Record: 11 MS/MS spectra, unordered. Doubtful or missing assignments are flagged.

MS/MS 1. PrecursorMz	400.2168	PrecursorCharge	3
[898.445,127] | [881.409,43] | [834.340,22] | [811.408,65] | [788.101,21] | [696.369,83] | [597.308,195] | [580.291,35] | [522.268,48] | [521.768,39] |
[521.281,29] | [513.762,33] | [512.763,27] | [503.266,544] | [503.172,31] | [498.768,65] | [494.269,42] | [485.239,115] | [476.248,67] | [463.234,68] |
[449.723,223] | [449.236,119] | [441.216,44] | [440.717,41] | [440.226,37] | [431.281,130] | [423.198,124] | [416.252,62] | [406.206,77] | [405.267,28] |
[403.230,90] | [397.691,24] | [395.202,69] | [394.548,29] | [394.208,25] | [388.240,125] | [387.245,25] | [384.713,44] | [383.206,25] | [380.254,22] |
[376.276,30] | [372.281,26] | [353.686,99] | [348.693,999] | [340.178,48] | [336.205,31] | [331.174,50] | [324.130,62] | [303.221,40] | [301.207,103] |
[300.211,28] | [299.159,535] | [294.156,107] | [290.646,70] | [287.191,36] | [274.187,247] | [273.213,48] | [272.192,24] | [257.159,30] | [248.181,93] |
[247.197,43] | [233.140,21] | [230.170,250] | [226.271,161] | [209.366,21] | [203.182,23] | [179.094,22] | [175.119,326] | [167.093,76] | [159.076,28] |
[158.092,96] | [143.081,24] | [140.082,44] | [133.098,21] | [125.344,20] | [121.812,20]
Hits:
- [+229.1629]-ASDVH[+57.0215]EVR (0.75)
- something unlisted (0.25)
Annotation: {"158.092": "y1-NH3", "175.119": "y1", "230.170": "cleaved tag", "257.159": "y2-NH3", "273.213": "a1", "274.187": "y2", "290.646": "y4-NH3^2+", "294.156": "internal-VH[+57.0215]", "299.159": "y4^2+", "301.207": "b1", "324.130": "internal-H[+57.0215]E", "340.178": "y5-NH3^2+", "348.693": "y5^2+", "388.240": "b2", "397.691": "y6-NH3^2+", "403.230": "y3", "406.206": "y6^2+", "423.198": "internal-VH[+57.0215]E", "440.717": "y7-H2O^2+", "441.216": "y7-H2O^2+ M+1", "449.723": "y7^2+", "463.234": "b6^2+", "503.266": "b3", "512.763": "b7^2+", "522.268": "internal-VH[+57.0215]EV", "597.308": "y4", "811.408": "y6", "881.409": "y7-NH3", "898.445": "y7"}

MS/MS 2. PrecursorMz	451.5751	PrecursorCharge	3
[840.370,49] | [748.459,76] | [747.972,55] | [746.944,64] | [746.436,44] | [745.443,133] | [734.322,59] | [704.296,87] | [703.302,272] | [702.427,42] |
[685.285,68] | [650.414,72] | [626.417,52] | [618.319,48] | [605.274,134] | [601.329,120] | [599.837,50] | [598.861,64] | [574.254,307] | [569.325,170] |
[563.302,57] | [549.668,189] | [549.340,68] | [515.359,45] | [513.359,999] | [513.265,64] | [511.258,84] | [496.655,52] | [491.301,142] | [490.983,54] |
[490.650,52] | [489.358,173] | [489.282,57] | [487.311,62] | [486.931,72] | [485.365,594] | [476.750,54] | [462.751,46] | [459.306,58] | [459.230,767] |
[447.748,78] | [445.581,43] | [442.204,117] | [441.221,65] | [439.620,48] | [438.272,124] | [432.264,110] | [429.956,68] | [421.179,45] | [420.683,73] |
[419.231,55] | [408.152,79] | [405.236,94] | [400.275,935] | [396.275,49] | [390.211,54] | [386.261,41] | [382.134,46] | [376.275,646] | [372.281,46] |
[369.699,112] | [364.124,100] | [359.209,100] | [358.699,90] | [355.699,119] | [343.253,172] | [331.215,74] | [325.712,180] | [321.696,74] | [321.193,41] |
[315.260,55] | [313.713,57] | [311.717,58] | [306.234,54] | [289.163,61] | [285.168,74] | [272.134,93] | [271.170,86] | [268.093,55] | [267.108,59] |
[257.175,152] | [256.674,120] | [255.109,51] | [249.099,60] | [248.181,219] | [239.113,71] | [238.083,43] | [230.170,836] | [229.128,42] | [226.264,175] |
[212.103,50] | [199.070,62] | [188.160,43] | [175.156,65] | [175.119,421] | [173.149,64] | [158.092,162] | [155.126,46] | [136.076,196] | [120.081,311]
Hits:
- [+229.1629]-LGIHEDS[-18.0106]TNR (0.70)
- [+229.1629]-LGIHEDST[-18.0106]NR (0.20)
From protein: Heat shock protein HSP 90-beta (HSP90AB1, P08238)
Protein's organism: Homo sapiens
Annotation (best match): {"158.092": "y1-NH3", "175.119": "y1", "230.170": "cleaved tag", "239.113": "internal-HE-CO", "249.099": "internal-HE-H2O", "267.108": "internal-HE", "272.134": "y2-NH3", "289.163": "y2", "315.260": "a1", "325.712": "b4^2+", "343.253": "b1", "364.124": "internal-HED-H2O", "372.281": "a2", "382.134": "internal-HED", "390.211": "y3", "400.275": "b2", "420.683": "y7^2+", "441.221": "y4-H2O", "442.204": "y4-NH3", "447.748": "b6^2+", "459.230": "y4", "485.365": "a3", "513.359": "b3", "574.254": "y5", "650.414": "b4", "685.285": "y6-H2O", "703.302": "y6", "840.370": "y7"}

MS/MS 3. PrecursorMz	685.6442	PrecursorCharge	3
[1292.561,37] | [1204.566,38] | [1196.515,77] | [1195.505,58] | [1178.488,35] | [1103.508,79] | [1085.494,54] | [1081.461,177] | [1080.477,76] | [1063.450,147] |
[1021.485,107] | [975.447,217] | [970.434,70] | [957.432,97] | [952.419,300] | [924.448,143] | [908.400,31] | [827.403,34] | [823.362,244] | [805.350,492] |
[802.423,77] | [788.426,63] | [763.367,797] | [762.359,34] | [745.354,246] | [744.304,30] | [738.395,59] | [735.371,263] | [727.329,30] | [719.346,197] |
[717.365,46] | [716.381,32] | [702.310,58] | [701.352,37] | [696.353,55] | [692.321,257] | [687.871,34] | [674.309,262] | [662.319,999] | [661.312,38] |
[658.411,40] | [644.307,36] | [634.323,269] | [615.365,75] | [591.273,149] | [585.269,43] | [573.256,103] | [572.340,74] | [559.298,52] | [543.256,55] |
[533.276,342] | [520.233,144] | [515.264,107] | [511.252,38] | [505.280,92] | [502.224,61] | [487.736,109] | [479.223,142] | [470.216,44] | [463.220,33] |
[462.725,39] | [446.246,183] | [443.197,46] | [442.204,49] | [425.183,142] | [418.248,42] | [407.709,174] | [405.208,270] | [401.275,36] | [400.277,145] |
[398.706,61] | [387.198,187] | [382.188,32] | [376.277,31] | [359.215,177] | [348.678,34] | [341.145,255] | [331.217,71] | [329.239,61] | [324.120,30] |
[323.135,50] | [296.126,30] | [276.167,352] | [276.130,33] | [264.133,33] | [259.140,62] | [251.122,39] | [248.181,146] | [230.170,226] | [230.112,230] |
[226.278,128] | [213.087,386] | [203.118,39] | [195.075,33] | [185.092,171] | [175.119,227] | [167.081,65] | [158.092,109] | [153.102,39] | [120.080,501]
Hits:
- [+229.1629]-ESSETPDQFMT[-18.0106]ADETR (0.85)
- something unlisted (0.15)
Elemental formula: C82[13C]4H132N21[15N]O34S
Calculated mass: 2053.9102 Da
Bonds covered: 15 of 15
From protein: CD44 antigen (CD44, P16070)
Protein's organism: Homo sapiens
Stretches of unproven order: none
Annotation: {"120.080": "Imm-F", "158.092": "y1-NH3", "175.119": "y1", "185.092": "internal-PD-CO", "213.087": "internal-PD", "230.170": "cleaved tag", "259.140": "y2-NH3", "276.167": "y2", "331.217": "a1", "341.145": "internal-PDQ", "359.215": "b1", "387.198": "y3-H2O", "405.208": "y3", "418.248": "a2", "446.246": "b2", "502.224": "y4-H2O", "505.280": "a3", "515.264": "b3-H2O", "520.233": "y4", "533.276": "b3", "591.273": "y5", "634.323": "a4", "644.307": "b4-H2O", "662.319": "b4", "674.309": "y6", "735.371": "a5", "745.354": "b5-H2O", "763.367": "b5", "805.350": "y7", "952.419": "y8", "957.432": "b7-H2O", "975.447": "b7", "1063.450": "y9-NH3", "1080.477": "y9", "1085.494": "b8-H2O", "1103.508": "b8", "1178.488": "y10-NH3", "1195.505": "y10", "1196.515": "y10 M+1", "1292.561": "y11"}

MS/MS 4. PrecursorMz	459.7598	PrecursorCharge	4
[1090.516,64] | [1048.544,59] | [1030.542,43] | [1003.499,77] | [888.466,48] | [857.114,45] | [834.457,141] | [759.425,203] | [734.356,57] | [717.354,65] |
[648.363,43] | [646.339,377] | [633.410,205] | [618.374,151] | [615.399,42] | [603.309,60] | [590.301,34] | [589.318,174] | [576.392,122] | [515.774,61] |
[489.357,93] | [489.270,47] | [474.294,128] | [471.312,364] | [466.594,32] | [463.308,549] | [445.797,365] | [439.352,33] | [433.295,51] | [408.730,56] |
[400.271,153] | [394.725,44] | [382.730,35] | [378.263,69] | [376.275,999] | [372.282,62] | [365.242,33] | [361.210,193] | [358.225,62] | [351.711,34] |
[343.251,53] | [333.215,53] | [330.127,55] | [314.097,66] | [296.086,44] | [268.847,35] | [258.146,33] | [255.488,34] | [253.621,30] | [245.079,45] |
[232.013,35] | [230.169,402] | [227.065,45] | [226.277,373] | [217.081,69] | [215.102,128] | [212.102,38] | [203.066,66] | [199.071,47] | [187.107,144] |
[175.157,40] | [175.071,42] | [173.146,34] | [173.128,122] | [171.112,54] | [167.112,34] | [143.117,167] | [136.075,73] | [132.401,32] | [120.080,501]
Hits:
- [+229.1629]-MLN[+0.9840]GLEDSIGLSK[+229.1629] (0.99)
Elemental formula: C74[13C]8H140N16[15N]2O26S
Calculated mass: 1835.0116 Da
Bonds covered: 12 of 12
From protein: Leucine-rich PPR motif-containing protein, mitochondrial (LRPPRC, P42704)
Protein's organism: Homo sapiens
Stretches of unproven order: none
Annotation: {"230.169": "cleaved tag", "258.146": "internal-SIG", "333.215": "a1", "361.210": "b1", "365.242": "y5-NH3^2+", "376.275": "y1", "463.308": "y2", "474.294": "b2", "576.392": "y3", "589.318": "b3", "615.399": "y4-H2O", "633.410": "y4", "646.339": "b4", "759.425": "b5", "888.466": "b6", "1003.499": "b7", "1090.516": "b8"}

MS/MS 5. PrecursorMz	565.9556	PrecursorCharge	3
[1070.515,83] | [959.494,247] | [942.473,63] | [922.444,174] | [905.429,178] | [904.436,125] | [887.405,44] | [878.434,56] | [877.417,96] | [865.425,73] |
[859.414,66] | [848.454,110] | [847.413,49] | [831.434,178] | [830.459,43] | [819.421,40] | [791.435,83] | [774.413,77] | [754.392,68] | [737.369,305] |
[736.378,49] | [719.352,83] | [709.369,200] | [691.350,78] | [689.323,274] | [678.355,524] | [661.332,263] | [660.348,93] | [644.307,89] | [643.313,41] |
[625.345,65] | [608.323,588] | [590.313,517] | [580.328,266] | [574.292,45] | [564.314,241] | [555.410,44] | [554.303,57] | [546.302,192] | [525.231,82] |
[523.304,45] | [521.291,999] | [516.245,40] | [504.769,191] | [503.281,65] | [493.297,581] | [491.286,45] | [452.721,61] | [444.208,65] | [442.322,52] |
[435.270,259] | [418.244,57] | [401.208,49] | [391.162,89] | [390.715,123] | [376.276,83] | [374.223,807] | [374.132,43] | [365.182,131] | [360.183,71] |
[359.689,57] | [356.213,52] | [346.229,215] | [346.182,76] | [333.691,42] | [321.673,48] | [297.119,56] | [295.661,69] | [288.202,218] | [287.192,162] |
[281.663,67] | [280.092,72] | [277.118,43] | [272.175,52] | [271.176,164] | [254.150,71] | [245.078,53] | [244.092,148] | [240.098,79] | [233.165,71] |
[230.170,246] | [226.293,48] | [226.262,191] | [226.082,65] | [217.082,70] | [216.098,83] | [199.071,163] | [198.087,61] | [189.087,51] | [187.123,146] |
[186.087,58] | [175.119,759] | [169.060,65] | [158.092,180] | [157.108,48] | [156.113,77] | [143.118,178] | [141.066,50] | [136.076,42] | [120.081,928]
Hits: unidentified

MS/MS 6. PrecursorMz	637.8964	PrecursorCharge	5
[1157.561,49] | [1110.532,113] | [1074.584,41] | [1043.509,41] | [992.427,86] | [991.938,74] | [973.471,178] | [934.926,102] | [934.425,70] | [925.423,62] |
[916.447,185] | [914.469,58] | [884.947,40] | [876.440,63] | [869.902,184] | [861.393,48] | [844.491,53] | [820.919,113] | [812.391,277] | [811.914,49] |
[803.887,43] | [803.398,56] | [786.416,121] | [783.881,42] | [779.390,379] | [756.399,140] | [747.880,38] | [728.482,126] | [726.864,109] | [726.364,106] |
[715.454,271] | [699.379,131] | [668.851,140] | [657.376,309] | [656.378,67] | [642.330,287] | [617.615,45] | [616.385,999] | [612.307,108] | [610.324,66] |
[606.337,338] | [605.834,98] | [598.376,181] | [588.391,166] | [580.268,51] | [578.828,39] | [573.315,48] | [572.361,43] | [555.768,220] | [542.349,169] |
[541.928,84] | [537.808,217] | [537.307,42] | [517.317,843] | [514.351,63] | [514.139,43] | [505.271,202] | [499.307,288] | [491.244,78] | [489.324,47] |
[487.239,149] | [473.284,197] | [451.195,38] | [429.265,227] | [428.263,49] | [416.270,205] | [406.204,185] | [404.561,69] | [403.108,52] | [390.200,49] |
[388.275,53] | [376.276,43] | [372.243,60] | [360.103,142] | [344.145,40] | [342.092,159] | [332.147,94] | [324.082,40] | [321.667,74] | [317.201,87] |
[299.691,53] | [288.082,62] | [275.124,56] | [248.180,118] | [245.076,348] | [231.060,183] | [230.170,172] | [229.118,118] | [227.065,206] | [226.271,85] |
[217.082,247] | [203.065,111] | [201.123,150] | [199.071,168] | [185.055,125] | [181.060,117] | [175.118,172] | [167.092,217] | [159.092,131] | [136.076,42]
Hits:
- [+229.1629]-SVTVVEDDEDEDGDDLLHH[+57.0215]HHVSGSR (0.65)
- [+229.1629]-SVTVVEDDEDEDGDDLLH[+57.0215]HHHVSGSR (0.10)
- something unlisted (0.25)
Annotation (best match): {"175.118": "y1", "201.123": "internal-VT", "203.065": "internal-DD-CO", "217.082": "internal-ED-CO", "227.065": "internal-ED-H2O", "229.118": "internal-VE", "230.170": "cleaved tag", "231.060": "internal-DD", "245.076": "internal-ED", "275.124": "internal-HH", "288.082": "internal-DGD", "317.201": "b1", "321.667": "y6^2+", "332.147": "internal-HH[+57.0215]", "342.092": "internal-EDD-H2O", "344.145": "internal-VED", "360.103": "internal-EDD", "388.275": "a2", "390.200": "y7^2+", "403.108": "internal-DGDD", "406.204": "y4", "416.270": "b2", "487.239": "y8^2+", "489.324": "a3", "499.307": "b3-H2O", "505.271": "y5", "517.317": "b3", "541.928": "y14^3+", "555.768": "y9^2+", "580.268": "y15^3+", "588.391": "a4", "598.376": "b4-H2O", "612.307": "y10^2+", "616.385": "b4", "642.330": "y6", "668.851": "y11^2+", "715.454": "b5", "726.364": "y12^2+", "726.864": "y12^2+ M+1", "779.390": "y7", "783.881": "y13^2+", "812.391": "y14^2+", "844.491": "b6", "861.393": "y15-NH3^2+", "869.902": "y15^2+", "925.423": "y16-H2O^2+", "934.425": "y16^2+", "934.926": "y16^2+ M+1", "973.471": "y8", "991.938": "y17^2+", "1110.532": "y9"}

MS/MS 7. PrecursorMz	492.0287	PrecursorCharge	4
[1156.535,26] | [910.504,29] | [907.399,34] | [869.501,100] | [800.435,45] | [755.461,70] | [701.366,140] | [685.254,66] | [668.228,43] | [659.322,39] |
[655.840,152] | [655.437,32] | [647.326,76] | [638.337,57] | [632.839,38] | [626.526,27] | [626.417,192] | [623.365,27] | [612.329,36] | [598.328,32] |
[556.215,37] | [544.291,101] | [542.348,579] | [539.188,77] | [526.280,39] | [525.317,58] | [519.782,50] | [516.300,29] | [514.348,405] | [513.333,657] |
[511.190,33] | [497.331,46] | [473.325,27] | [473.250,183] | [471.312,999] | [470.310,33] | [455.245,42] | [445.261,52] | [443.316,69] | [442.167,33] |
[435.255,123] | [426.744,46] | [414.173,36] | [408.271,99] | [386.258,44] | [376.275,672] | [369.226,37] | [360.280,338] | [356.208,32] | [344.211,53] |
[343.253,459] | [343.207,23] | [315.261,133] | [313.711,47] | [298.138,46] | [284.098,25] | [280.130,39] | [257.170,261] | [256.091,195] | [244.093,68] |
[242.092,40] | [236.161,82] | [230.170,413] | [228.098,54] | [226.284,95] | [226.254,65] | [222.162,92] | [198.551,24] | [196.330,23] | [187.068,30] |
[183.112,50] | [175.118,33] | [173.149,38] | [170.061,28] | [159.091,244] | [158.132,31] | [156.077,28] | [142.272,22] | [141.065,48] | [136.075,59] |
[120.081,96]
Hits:
- [+229.1629]-LQALDT[-18.0106]GWNELHK[+229.1629] (0.80)
- [+229.1629]-LQALD[-18.0106]TGWNELHK[+229.1629] (0.05)
- something unlisted (0.15)
From protein: Spectrin beta chain, non-erythrocytic 1 (SPTBN1, Q01082)
Protein's organism: Homo sapiens
Annotation (best match): {"141.065": "internal-T[-18.0106]G", "159.091": "Imm-W", "230.170": "cleaved tag", "244.093": "internal-NE", "256.091": "internal-DT[-18.0106]G", "257.170": "y2^2+", "313.711": "y3^2+", "315.261": "a1", "343.253": "b1", "369.226": "y4-H2O^2+", "376.275": "y1", "426.744": "y5-NH3^2+", "435.255": "y5^2+", "443.316": "a2", "471.312": "b2", "513.333": "y2", "519.782": "y6-NH3^2+", "525.317": "b3-NH3", "542.348": "b3", "598.328": "y8^2+", "626.417": "y3", "647.326": "y9-NH3^2+", "655.437": "b4", "655.840": "y9^2+", "755.461": "y4", "869.501": "y5"}

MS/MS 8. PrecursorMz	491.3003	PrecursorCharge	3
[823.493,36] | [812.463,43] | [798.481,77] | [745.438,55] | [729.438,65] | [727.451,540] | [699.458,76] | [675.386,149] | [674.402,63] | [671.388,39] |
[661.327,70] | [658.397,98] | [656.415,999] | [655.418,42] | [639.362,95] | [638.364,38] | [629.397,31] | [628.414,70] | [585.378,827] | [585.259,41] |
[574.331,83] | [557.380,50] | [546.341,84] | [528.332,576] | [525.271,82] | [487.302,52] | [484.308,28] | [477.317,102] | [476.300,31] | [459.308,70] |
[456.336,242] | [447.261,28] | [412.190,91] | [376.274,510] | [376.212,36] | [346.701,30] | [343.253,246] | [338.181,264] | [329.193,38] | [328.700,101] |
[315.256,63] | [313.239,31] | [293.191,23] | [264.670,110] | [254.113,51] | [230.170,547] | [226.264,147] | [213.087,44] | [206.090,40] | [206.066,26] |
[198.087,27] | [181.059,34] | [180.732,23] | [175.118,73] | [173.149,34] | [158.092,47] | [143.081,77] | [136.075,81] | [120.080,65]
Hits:
- [+229.1629]-LLEAAAQS[-18.0106]TK[+229.1629] (0.50)
- [+229.1629]-LLEAAAQST[-18.0106]K[+229.1629] (0.40)
From protein: Plectin (PLEC, Q15149)
Protein's organism: Homo sapiens
Annotation (best match): {"143.081": "internal-AA", "198.087": "internal-QS[-18.0106]", "230.170": "cleaved tag", "264.670": "y3-H2O^2+", "315.256": "a1", "328.700": "y4-H2O^2+", "329.193": "y4-NH3^2+", "343.253": "b1", "376.274": "y1", "456.336": "b2", "459.308": "y2-H2O", "477.317": "y2", "528.332": "y3-H2O", "546.341": "y3", "557.380": "a3", "585.378": "b3", "656.415": "b4", "674.402": "y4", "699.458": "a5", "727.451": "b5", "745.438": "y5", "798.481": "b6"}

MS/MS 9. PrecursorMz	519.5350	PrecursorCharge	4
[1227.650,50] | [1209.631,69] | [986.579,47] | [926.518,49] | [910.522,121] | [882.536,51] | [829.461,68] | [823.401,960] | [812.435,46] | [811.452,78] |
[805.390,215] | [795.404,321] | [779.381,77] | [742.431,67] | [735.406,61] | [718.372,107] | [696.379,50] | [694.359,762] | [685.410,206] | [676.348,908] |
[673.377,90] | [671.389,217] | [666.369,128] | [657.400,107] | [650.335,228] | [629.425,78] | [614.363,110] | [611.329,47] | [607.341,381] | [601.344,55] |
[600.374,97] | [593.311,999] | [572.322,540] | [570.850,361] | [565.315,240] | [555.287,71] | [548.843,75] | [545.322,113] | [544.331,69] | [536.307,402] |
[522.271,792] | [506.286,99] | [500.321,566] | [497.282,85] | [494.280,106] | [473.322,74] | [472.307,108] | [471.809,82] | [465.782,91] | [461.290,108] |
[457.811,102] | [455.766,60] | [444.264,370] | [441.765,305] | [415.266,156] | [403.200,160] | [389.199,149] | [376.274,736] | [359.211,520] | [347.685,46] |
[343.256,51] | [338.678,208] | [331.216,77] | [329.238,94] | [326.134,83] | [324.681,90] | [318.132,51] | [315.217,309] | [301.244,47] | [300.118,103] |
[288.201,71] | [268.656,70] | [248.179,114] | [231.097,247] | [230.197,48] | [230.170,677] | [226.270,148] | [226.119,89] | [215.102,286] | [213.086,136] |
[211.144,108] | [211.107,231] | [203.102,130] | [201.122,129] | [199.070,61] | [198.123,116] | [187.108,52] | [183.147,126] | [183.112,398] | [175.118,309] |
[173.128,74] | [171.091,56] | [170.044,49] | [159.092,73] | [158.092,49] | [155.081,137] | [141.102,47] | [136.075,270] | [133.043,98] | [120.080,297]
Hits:
- [+229.1629]-VN[-17.0265]QIGSVTESLQAC[+57.0215]K[+229.1629] (0.40)
- [+229.1629]-VN[-17.0265]QIGSVTESIQAC[+57.0215]K[+229.1629] (0.20)
- [+229.1629]-VNQ[-17.0265]IGSVTESIQAC[+57.0215]K[+229.1629] (0.10)
- something unlisted (0.30)
Annotation (best match): {"133.043": "Imm-C(cam)", "230.170": "cleaved tag", "268.656": "y2^2+", "301.244": "a1", "329.238": "b1", "376.274": "y1", "536.307": "y2", "607.341": "y3", "676.348": "y10^2+", "718.372": "y4-NH3", "735.406": "y4", "811.452": "b6", "910.522": "b7", "1209.631": "b10-H2O", "1227.650": "b10"}

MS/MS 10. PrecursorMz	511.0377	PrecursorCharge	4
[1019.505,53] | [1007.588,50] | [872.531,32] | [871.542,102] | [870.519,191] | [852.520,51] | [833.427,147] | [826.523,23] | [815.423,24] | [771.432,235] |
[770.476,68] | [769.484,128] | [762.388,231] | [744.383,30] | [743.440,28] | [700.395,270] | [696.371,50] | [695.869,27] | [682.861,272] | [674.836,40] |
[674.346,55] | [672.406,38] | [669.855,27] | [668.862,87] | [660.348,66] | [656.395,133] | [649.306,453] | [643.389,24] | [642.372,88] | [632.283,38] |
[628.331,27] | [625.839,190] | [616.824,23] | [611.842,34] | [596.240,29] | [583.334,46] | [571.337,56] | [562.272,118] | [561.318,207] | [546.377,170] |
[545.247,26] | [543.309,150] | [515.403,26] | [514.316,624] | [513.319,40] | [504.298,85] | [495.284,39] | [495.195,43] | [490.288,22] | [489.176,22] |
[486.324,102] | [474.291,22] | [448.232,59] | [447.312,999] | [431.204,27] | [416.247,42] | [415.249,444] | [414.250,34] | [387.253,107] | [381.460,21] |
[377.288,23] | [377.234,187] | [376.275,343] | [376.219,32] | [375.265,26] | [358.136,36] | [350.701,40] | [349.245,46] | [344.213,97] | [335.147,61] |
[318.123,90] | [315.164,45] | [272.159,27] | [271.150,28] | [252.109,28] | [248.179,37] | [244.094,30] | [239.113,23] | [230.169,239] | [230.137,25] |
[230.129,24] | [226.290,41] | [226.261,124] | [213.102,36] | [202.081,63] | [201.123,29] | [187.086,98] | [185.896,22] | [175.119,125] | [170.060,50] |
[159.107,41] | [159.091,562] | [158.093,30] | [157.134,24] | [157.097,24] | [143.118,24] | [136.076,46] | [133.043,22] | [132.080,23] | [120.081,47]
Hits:
- [+229.1629]-FPS[-18.0106]LLTHNENMVAK[+229.1629] (0.90)
Elemental formula: C87[13C]8H151N21[15N]2O24S
Calculated mass: 2040.1232 Da
Bonds covered: 13 of 13
From protein: Large ribosomal subunit protein uL1 (RPL10A, P62906)
Protein's organism: Homo sapiens
Stretches of unproven order: none
Annotation: {"120.081": "Imm-F", "230.169": "cleaved tag", "349.245": "a1", "358.136": "internal-NEN", "376.275": "y1", "377.234": "b1", "447.312": "y2", "474.291": "b2", "489.176": "internal-NENM", "495.195": "internal-HNEN", "495.284": "b7-H2O^2+", "504.298": "b7^2+", "543.309": "b3", "546.377": "y3", "561.318": "b8^2+", "625.839": "b9^2+", "656.395": "b4", "674.346": "b10-NH3^2+", "682.861": "b10^2+", "769.484": "b5", "833.427": "b13^2+", "852.520": "b6-H2O", "870.519": "b6", "1007.588": "b7"}

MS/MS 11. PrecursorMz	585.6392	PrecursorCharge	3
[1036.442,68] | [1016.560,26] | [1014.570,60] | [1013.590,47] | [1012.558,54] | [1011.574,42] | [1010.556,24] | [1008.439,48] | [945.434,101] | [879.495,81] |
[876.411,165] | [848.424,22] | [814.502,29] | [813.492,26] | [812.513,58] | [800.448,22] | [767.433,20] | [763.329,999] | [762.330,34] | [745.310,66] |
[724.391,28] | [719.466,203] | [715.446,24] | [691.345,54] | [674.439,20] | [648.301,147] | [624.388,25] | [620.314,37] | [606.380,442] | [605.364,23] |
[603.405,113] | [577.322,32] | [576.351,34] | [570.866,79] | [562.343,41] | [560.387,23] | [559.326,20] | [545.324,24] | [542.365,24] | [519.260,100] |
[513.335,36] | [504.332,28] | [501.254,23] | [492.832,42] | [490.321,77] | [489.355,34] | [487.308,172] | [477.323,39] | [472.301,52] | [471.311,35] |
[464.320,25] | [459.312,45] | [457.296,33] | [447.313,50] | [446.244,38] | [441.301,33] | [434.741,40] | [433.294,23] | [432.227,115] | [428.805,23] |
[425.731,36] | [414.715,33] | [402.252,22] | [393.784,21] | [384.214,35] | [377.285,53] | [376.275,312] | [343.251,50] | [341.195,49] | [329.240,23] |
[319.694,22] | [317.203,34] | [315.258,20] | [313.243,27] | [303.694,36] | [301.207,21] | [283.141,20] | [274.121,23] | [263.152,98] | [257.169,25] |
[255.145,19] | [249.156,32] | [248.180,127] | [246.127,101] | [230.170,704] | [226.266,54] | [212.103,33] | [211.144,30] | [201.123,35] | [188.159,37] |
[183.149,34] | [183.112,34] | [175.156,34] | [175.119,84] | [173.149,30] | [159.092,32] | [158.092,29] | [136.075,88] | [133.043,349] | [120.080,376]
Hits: none found

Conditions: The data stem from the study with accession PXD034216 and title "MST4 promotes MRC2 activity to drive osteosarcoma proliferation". The analysed material came from Homo sapiens. Conditions of this sample: strain: SaOS-2; material: osteosarcoma cells; tmt mix: MST4 overexpression and empty vector control, three replicates each. Proteolysis: trypsin. Instrument = Orbitrap Fusion; fragmentation = HCD.